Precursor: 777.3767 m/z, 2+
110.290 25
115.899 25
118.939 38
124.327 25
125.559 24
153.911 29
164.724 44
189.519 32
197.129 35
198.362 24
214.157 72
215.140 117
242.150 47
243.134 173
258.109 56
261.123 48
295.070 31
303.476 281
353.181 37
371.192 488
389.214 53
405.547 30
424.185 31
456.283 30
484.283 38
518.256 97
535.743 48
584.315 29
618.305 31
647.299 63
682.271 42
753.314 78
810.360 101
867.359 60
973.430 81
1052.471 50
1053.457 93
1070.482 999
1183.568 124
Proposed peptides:
1. LEQLPYYEEANGK	confident
Molecular formula: C70H104N16O24 | Error: -1.3 ppm | Intensity explained: 80% | Protein: RE21095p (GstE6, Q7JZM3) | Position in protein: 201-213 | Protein's organism: Drosophila melanogaster | Precursor neutral mass: 1552.739 Da
Identified fragments:
110.290 25 ?
115.899 25 ?
118.939 38 ?
124.327 25 ?
125.559 24 ?
153.911 29 ?
164.724 44 ?
189.519 32 ?
197.129 35 ?
198.362 24 ?
214.157 72 internal-QL-CO
215.140 117 a2+
242.150 47 internal-QL
243.134 173 b2+
258.109 56 internal-EQ
261.123 48 internal-PY
295.070 31 ?
303.476 281 ?
353.181 37 b3-H2O+
371.192 488 b3+
389.214 53 y4+
405.547 30 ?
424.185 31 internal-PYY
456.283 30 a4+
484.283 38 b4+
518.256 97 y5+
535.743 48 y9++
584.315 29 ?
618.305 31 ?
647.299 63 y6+
682.271 42 internal-PYYEE
753.314 78 internal-PYYEEA
810.360 101 y7+
867.359 60 ?
973.430 81 y8+
1052.471 50 y9-H2O+
1053.457 93 y9-NH3+
1070.482 999 y9+
1183.568 124 y10+

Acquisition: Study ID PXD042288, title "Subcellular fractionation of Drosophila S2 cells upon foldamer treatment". Sample organism: Drosophila melanogaster. Proteins were cut into peptides with trypsin. Setup: Q Exactive HF, HCD.